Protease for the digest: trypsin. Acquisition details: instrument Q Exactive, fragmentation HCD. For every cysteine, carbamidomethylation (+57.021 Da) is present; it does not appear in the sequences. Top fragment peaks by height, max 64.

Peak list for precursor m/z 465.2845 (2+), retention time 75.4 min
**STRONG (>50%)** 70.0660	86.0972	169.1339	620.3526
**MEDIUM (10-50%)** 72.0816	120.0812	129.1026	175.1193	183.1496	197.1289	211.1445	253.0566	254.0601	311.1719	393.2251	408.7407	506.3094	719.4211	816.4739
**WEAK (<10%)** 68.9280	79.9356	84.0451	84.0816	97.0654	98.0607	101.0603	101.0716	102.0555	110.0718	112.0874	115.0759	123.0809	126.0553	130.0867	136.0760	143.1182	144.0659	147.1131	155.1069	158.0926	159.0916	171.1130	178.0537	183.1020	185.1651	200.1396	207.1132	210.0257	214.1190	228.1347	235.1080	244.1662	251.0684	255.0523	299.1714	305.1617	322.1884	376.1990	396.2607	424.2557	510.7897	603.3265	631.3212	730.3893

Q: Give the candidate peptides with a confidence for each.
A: LPVNIAFR, almost certain

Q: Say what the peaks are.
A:
immonium P: 70.0660
immonium L/I: 86.0972
y5: 620.3526
int. PV-CO: 169.1339
y6: 719.4211
immonium V: 72.0816
y1: 175.1193
int. PV: 197.1289
a2: 183.1496
y3: 393.2251
immonium F: 120.0812
y7: 816.4739
b2: 211.1445
y4: 506.3094
int. PVN: 311.1719
y7++: 408.7407
y2: 322.1884
y5-NH3: 603.3265
y2-NH3: 305.1617
int. NI: 228.1347
int. VN: 214.1190
y3-NH3: 376.1990
y1-NH3: 158.0926
b4: 424.2557
int. NI-CO: 200.1396
int. NIA: 299.1714
a4: 396.2607
immonium R-NH3: 112.0874

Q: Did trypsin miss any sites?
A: No site was missed.

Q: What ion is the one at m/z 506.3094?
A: The signal at m/z 506.3094 is annotated y4: the last 4 residues (IAFR), charge 1+.

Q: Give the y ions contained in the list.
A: y1, y2, y3, y4, y5, y6 and y7.

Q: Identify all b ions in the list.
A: b2 and b4.